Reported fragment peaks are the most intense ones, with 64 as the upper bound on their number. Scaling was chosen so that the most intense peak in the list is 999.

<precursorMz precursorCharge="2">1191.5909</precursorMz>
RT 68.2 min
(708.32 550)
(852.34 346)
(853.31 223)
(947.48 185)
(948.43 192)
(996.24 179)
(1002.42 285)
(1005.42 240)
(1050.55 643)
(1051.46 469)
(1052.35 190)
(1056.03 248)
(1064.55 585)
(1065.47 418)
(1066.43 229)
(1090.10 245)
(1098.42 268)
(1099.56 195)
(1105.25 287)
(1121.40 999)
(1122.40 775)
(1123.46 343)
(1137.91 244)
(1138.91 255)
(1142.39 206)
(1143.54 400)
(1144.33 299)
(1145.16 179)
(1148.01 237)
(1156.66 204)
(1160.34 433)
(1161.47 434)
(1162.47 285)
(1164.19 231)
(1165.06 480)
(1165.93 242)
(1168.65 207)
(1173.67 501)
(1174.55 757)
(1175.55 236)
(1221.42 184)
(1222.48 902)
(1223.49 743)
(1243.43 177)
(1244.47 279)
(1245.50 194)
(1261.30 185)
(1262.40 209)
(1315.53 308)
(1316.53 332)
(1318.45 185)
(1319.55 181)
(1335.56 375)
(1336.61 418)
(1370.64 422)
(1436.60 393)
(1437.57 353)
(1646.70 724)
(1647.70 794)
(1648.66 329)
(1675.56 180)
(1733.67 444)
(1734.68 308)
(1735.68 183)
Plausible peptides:
1) ANGMFQSPLTLTGPN(deam)GSPYTVTK | 0.85
Theoretical neutral mass: 2381.1573 Da
Precursor error: +4.2 ppm
Order not fixed by the main ion series: A1-M4, F5-Q6, P8-L9, P14-N15, G16-S17, P18-K23
Ion assignments:
y11: 1121.40
y12: 1222.48
y16 isotope: 1647.70
y11 isotope: 1122.40
y12 isotope: 1223.49
y16: 1646.70
y10: 1064.55
y6: 708.32
y17: 1733.67
b11: 1160.34
y10 isotope: 1065.47
y14: 1436.60
y13: 1335.56
y14 isotope: 1437.57
y8: 852.34
y17 isotope: 1734.68
b12-NH3: 1244.47
y21-H2O++: 1090.10
y19++: 1005.42
y8 isotope: 853.31
b11-H2O: 1142.39
b12-NH3 isotope: 1245.50
b13: 1318.45
b13 isotope: 1319.55
b12-H2O: 1243.43

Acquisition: The digest was prepared with trypsin. The experiment used CID for fragmentation. Fragment masses are of low resolution, good to about 0.5 m/z.